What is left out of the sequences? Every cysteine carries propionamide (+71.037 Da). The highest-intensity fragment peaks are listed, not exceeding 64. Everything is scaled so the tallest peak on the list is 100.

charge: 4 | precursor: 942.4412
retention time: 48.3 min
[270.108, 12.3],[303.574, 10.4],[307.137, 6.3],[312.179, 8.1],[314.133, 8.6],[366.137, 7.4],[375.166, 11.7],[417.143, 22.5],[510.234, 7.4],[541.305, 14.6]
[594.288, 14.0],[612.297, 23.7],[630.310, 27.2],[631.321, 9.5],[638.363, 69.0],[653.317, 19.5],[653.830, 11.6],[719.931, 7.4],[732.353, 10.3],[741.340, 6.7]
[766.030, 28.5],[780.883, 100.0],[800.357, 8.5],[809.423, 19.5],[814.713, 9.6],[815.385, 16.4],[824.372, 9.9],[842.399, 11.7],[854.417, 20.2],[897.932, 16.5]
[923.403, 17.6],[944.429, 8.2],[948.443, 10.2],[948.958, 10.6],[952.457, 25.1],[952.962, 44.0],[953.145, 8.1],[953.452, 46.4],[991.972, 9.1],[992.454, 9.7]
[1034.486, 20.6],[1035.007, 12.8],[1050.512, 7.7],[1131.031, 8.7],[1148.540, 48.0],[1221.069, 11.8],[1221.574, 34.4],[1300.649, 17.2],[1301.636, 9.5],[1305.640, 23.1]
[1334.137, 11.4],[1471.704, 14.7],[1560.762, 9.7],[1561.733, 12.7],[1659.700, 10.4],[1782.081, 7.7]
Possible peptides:
1. TSPGTSVPSEASPTATPESSTSFPSAPASGMSHPPPTAR [90%]
Modified residues: none
Calculated monoisotopic mass: 3765.7428 Da
Precursor mass error: -1.9 ppm
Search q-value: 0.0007
Protein: UV excision repair protein RAD23 homolog A (RAD23A, A3KMV2)
Position in protein: 81-119
Residues whose order the peaks leave open: T1-V7, P8-T16, P17-S19, S25-A26, P27-S29, G30-H33, P35-R39
Peaks accounted for: internal PSE 314.133; y5 541.305; b7-H2O 612.297; b7 630.310; y6 638.363; y13^2 653.317; y15^2 732.353; y23^3 766.030; y16^2 780.883; y17^2 854.417; y18^2 897.932; y19^2 948.443; y20^2 991.972; y10 1050.512; y23^2 1148.540; y13 1305.640; b16 1471.704; y16 1560.762

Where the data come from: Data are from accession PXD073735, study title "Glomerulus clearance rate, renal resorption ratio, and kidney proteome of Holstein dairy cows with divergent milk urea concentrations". This sample is of Bos taurus origin. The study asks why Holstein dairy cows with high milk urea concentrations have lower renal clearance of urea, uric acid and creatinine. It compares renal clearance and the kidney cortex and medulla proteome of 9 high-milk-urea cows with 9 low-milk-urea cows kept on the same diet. Sample details: strain: German Holstein; material: kidney cortex and medulla; medium: total mixed ration, 15% crude protein. The protein sample was treated with trypsin for digestion. Data were collected on Q Exactive HF.